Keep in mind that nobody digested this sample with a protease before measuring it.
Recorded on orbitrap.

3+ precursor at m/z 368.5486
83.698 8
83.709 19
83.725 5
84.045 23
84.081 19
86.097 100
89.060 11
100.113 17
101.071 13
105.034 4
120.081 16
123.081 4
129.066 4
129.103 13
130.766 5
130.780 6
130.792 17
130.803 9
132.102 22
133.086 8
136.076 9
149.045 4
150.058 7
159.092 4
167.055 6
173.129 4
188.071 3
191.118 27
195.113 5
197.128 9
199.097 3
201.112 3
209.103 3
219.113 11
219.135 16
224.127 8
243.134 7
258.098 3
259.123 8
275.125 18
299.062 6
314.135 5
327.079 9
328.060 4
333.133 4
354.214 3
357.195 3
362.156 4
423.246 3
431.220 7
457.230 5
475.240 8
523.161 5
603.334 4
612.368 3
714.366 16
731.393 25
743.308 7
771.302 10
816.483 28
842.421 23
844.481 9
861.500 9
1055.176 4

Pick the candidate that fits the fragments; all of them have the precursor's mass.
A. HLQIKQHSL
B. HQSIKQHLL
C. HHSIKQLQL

The answer is C. Count of matched b and y ions: 2 for A, 1 for B and 7 for C.

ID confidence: confident
Ion assignments:
  84.045 imm Q-NH3
  84.081 imm K-NH3
  86.097 imm L/I
  101.071 imm Q
  132.102 y1
  243.134 y2-NH3
  275.125 b2
  357.195 b6-H2O++
  362.156 b3
  457.230 b4-H2O
  475.240 b4
  603.334 b5
  612.368 y5-NH3
  714.366 b6-NH3
  731.393 b6
  816.483 a7
  844.481 b7